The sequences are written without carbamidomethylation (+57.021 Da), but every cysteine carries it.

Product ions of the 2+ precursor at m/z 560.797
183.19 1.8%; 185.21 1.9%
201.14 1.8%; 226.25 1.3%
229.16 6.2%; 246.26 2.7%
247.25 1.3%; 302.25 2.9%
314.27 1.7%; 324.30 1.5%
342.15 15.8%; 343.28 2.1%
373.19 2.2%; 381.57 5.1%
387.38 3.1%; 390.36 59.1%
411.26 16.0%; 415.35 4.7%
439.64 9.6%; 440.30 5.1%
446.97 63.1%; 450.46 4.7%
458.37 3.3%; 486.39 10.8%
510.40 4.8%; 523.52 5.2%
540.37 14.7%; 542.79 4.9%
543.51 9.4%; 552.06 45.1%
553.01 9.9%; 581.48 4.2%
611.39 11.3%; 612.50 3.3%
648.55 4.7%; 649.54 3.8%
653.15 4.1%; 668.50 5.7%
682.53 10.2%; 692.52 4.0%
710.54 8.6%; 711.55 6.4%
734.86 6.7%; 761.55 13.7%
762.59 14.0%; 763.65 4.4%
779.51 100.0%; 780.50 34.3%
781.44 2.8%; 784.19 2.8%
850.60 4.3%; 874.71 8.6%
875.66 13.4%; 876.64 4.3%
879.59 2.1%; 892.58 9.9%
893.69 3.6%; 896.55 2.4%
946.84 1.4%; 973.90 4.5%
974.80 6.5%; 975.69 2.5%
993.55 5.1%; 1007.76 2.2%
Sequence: IDLPAAEPER(+10.01)
Estimated confidence: 99%
Mods: a heavy SILAC label on R10
Calculated mass: 1119.5800 Da
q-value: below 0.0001
Protein match: Elongation factor 4 (lepA, A6QHC7)
Neutral mass: 1119.579 Da
Stretches of unproven order: P8-E9
Peak assignments: y1 at 185.21 | b2 at 229.16 | b3-H2O at 324.30 | b3 or y6++ at 342.15 | y7++ at 390.36 | y3 at 411.26 | b4 at 439.64 | y8++ at 446.97 | b5 at 510.40 | y4 at 540.37 | precursor-H2O++ at 552.06 | b6 at 581.48 | y5 at 611.39 | y5 M+1 at 612.50 | y6 at 682.53 | b7-H2O at 692.52 | b7 at 710.54 | y7-H2O at 761.55 | y7-NH3 at 762.59 | y7-NH3 M+1 at 763.65 | y7 at 779.51 | y7 M+1 at 780.50 | y8-NH3 at 875.66 | y8-NH3 M+1 at 876.64 | y8 at 892.58 | y8 M+1 at 893.69 | y9 at 1007.76

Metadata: Species of origin: Staphylococcus aureus subsp. aureus str. Newman. Recorded for this sample: strain: Newman; material: cells; medium: chemically defined medium without methionine; treatment: methionine addition after methionine deprivation; dose: 10 mM methionine. The sample was digested using trypsin. Fragment masses are of low resolution, good to about 0.5 m/z.